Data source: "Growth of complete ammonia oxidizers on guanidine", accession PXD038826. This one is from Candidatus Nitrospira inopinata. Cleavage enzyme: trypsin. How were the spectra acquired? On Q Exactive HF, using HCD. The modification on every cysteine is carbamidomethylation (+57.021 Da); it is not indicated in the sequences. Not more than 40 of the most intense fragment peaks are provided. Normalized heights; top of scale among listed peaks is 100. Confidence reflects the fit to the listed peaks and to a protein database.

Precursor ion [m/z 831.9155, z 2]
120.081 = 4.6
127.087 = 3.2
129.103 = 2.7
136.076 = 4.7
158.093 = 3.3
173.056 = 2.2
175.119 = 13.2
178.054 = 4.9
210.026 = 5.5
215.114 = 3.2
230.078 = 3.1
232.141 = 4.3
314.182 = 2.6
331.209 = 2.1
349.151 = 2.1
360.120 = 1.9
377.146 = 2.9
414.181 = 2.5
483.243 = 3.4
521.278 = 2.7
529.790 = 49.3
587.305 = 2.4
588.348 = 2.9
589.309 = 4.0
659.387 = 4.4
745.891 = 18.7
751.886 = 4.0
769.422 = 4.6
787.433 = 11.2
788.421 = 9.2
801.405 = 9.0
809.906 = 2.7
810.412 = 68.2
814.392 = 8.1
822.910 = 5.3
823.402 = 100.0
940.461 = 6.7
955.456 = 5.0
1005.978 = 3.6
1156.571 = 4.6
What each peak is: 175.119 [y1], 232.141 [y2], 331.209 [y3], 588.348 [y6], 659.387 [y7], 788.421 [y8], 529.790 [y10++], 587.305 [y11++], 745.891 [y14++], 173.056 [b1], 230.078 [b2], 377.146 [b3], 158.093 [y1-NH3], 215.114 [y2-NH3], 314.182 [y3-NH3], 521.278 [y10-NH3++], 1156.571 [y11-NH3], 349.151 [a3], 822.910 [prec-H2O++], 823.402 [prec-NH3++], 120.081 [Imm-F]
Assignment: [Carbamyl]-EGFLDNREAGTVVGR (confidence 90%)
PTMs: carbamylation on the N-terminus
Precursor error: +2.6 ppm
Matched intensity: 61%
Observed mass: 1661.816 Da
Residues the ladder does not order: N6-R7, G10-V12